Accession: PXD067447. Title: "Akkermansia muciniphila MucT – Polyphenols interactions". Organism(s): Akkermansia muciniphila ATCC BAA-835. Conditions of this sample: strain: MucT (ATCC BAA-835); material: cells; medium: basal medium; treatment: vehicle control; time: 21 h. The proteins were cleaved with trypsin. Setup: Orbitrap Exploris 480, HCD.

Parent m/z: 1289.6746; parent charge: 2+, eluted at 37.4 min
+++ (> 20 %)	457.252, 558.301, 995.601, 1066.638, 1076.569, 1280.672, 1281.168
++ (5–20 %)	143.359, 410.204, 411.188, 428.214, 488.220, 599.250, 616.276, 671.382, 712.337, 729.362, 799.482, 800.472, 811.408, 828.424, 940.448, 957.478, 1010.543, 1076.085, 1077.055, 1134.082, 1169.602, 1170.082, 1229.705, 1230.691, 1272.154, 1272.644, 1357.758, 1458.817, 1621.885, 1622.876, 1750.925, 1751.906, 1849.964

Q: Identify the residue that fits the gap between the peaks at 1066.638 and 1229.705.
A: A gap of 163.067 fits tyrosine (Y), residue mass 163.063.

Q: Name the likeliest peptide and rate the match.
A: QLADMGLVEYTQYAPVKLTPQGR - very high, 99%

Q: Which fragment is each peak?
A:
410.20 → b(4)-H2O
411.19 → b(4)-NH3
428.21 → b(4)
457.25 → y(4)
558.30 → y(5)
599.25 → b(6)-NH3
616.28 → b(6)
671.38 → y(6)
712.34 → b(7)-NH3
729.36 → b(7)
799.48 → y(7)
811.41 → b(8)-NH3
828.42 → b(8)
940.45 → b(9)-NH3
957.48 → b(9)
995.60 → y(9)
1010.54 → y(18)^2+
1066.64 → y(10)
1076.09 → y(19)^2+
1229.71 → y(11)
1280.67 → p-H2O^2+
1281.17 → p-NH3^2+
1357.76 → y(12)
1458.82 → y(13)
1621.89 → y(14)
1622.88 → y(14) iso1
1750.93 → y(15)
1849.96 → y(16)

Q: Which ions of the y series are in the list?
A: y4, y5, y6, y7, y9, y10, y11, y12, y13, y14, y15, y16, y18 and y19.

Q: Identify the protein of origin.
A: Transcriptional regulator MntR (Amuc_0246, B2UME0), residues 47 to 69.

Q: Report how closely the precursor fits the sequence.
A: We calculate m/z 1289.6703, so the error is +3.3 ppm.